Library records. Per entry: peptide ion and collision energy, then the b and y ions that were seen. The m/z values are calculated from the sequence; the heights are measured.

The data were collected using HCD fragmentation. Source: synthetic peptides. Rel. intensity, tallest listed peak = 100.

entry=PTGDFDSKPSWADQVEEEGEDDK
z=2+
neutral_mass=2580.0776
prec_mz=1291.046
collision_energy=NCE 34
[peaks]
256.129 20 [b_3]
262.140 34 [y_2]
371.156 54 [b_4]
377.167 37 [y_3]
563.231 62 [y_5]
633.251 100 [b_6]
692.273 32 [y_6]
821.316 31 [y_7]
848.378 82 [b_8]
950.359 45 [y_8]
1160.480 36 [b_21^2]
1177.485 31 [y_10]
1363.550 31 [y_12]
1733.714 81 [y_15]

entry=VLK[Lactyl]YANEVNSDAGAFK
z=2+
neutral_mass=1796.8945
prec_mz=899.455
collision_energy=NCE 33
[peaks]
147.113 27 [y_1]
213.160 22 [b_2]
294.181 24 [y_2]
365.218 8 [y_3]
413.276 100 [b_3]
422.240 28 [y_4]
493.277 49 [y_5]
576.339 4 [b_4]
608.304 16 [y_6]
647.376 4 [b_5]
695.336 18 [y_7]
761.419 10 [b_6]
809.379 37 [y_8]
908.447 37 [y_9]
1037.490 16 [y_10]
1151.533 37 [y_11]
1222.570 45 [y_12]
1385.633 27 [y_13]

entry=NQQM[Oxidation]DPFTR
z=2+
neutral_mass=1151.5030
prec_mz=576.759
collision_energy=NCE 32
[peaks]
175.119 28 [y_1]
243.109 24 [b_2]
260.648 2 [y_4^2]
276.167 10 [y_2]
371.167 10 [b_3]
391.679 1 [y_6^2]
423.235 5 [y_3]
455.708 4 [y_7^2]
518.203 1 [b_4]
520.288 100 [y_4]
633.230 2 [b_5]
635.315 17 [y_5]
730.282 1 [b_6]
782.350 20 [y_6]
877.351 1 [b_7]
910.409 19 [y_7]
978.399 2 [b_8]
1038.467 1 [y_8]

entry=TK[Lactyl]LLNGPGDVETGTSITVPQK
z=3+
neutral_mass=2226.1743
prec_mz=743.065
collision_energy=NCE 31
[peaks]
147.113 18 [y_1]
275.171 1 [y_2]
302.171 33 [b_2]
372.224 100 [y_3]
398.732 1 [b_7^2]
415.255 26 [b_3]
471.293 5 [y_4]
484.756 3 [b_9^2]
516.290 2 [y_10^2]
528.339 14 [b_4]
534.290 1 [b_10^2]
572.340 8 [y_5]
642.382 5 [b_5]
685.424 4 [y_6]
699.404 11 [b_6]
716.370 5 [y_14^2]
764.896 3 [y_15^2]
771.886 1 [b_15^2]
772.456 8 [y_7]
793.407 2 [y_16^2]
853.478 1 [b_8]
873.504 9 [y_8]
930.525 7 [y_9]
968.505 15 [b_9]
1031.573 7 [y_10]
1067.573 3 [b_10]
1160.616 8 [y_11]
1196.616 8 [b_11]
1297.663 1 [b_12]
1455.733 1 [b_14]
1528.785 1 [y_15]

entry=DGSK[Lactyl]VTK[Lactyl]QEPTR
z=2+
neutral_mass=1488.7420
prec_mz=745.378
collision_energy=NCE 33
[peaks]
173.056 3 [b_2]
175.119 12 [y_1]
260.088 3 [b_3]
276.167 1 [y_2]
373.219 28 [y_3]
415.722 1 [y_6^2]
460.204 9 [b_4]
466.246 1 [y_7^2]
502.262 14 [y_4]
559.272 4 [b_5]
615.838 2 [y_9^2]
630.321 22 [y_5]
830.437 23 [y_6]
860.436 1 [b_7]
931.484 100 [y_7]
1030.553 58 [y_8]
1230.669 8 [y_9]
1317.701 1 [y_10]

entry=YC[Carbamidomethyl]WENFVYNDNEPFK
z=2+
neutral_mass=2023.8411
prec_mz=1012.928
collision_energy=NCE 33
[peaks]
147.113 18 [y_1]
294.181 15 [y_2]
324.101 75 [b_2]
391.234 100 [y_3]
510.181 11 [b_3]
520.277 7 [y_4]
634.320 32 [y_5]
639.223 10 [b_4]
749.346 20 [y_6]
753.266 5 [b_5]
863.389 44 [y_7]
900.334 9 [b_6]
1026.453 92 [y_8]
1125.521 53 [y_9]
1272.589 27 [y_10]
1386.632 34 [y_11]
1515.675 20 [y_12]
1701.754 11 [y_13]

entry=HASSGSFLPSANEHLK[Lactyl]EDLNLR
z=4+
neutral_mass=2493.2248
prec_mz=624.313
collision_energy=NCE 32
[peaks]
175.119 12 [y_1]
209.103 13 [b_2]
288.203 2 [y_2]
296.135 1 [b_3]
337.648 1 [b_7^2]
383.167 1 [b_4]
402.246 3 [y_3]
440.189 4 [b_5]
480.261 1 [y_7^2]
515.330 16 [y_4]
527.221 35 [b_6]
569.960 36 [y_14^3]
579.285 2 [b_16^3]
605.333 6 [y_9^2]
630.357 10 [y_5]
669.854 1 [y_10^2]
674.289 76 [b_7]
726.876 2 [y_11^2]
759.400 20 [y_6]
762.394 8 [y_12^2]
768.365 1 [b_15^2]
787.373 18 [b_8]
805.910 26 [y_13^2]
854.437 100 [y_14^2]
910.979 7 [y_15^2]
959.516 23 [y_7]
1056.540 1 [y_18^2]
1072.600 17 [y_8]
1209.659 6 [y_9]
1338.701 1 [y_10]
1523.781 1 [y_12]
1610.813 1 [y_13]

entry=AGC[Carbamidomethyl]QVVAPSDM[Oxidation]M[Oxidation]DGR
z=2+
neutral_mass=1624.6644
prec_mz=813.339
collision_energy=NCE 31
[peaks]
129.066 3 [b_2]
175.119 39 [y_1]
232.140 29 [y_2]
347.167 6 [y_3]
417.155 3 [b_4]
470.679 6 [y_8^2]
615.292 3 [b_6]
641.238 9 [y_5]
940.350 100 [y_8]
1011.387 46 [y_9]
1110.455 56 [y_10]
1209.524 4 [y_11]

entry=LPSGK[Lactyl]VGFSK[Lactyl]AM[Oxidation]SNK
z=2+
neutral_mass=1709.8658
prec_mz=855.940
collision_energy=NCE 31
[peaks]
147.113 73 [y_1]
211.144 30 [b_2]
261.156 22 [y_2]
348.188 55 [y_3]
355.198 10 [b_4]
495.223 20 [y_4]
529.253 3 [y_9^2]
555.314 87 [b_5]
566.260 23 [y_5]
654.382 76 [b_6]
682.350 1 [b_12^2]
707.356 4 [y_12^2]
711.404 14 [b_7]
725.866 9 [b_13^2]
766.376 4 [y_6]
799.398 78 [y_14^2]
853.408 68 [y_7]
858.472 16 [b_8]
945.504 10 [b_9]
1000.477 37 [y_8]
1057.498 100 [y_9]
1156.567 34 [y_10]
1216.657 15 [b_11]
1363.693 13 [b_12]
1413.704 8 [y_12]
1597.789 13 [y_14]

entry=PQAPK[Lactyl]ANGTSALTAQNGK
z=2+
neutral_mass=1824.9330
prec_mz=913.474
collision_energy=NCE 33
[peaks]
147.113 15 [y_1]
204.134 20 [y_2]
226.119 100 [b_2]
297.156 87 [b_3]
318.177 27 [y_3]
446.236 11 [y_4]
517.273 16 [y_5]
618.321 32 [y_6]
665.362 17 [b_6]
731.405 15 [y_7]
1047.543 43 [y_11]

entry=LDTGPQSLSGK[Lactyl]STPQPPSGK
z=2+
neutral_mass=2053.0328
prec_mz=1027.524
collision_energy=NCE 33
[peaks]
147.113 1 [y_1]
204.134 3 [y_2]
229.118 2 [b_2]
291.166 3 [y_3]
330.166 3 [b_3]
388.219 16 [y_4]
485.272 100 [y_5]
612.299 3 [b_6]
699.331 4 [b_7]
710.383 23 [y_7]
811.431 7 [y_8]
834.434 2 [y_16^2]
898.463 9 [y_9]
899.447 4 [b_9]
1155.600 9 [y_11]
1156.584 6 [b_11]
1242.632 20 [y_12]
1243.616 9 [b_12]
1355.717 8 [y_13]
1442.749 8 [y_14]

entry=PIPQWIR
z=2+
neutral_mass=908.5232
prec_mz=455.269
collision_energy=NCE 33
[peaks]
175.119 8 [y_1]
211.144 8 [b_2]
288.203 2 [y_2]
301.674 1 [y_4^2]
350.200 18 [y_5^2]
406.742 1 [y_6^2]
474.282 13 [y_3]
602.341 14 [y_4]
699.394 100 [y_5]
812.478 3 [y_6]

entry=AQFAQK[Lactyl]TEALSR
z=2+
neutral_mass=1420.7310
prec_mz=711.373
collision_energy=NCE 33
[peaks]
175.119 23 [y_1]
200.103 100 [b_2]
262.151 18 [y_2]
347.171 35 [b_3]
375.235 14 [y_3]
418.208 8 [b_4]
446.272 24 [y_4]
502.772 3 [y_8^2]
538.291 1 [y_9^2]
546.267 3 [b_5]
575.315 20 [y_5]
611.825 2 [y_10^2]
676.362 64 [y_6]
876.479 61 [y_7]
1004.537 58 [y_8]
1075.574 80 [y_9]
1222.643 76 [y_10]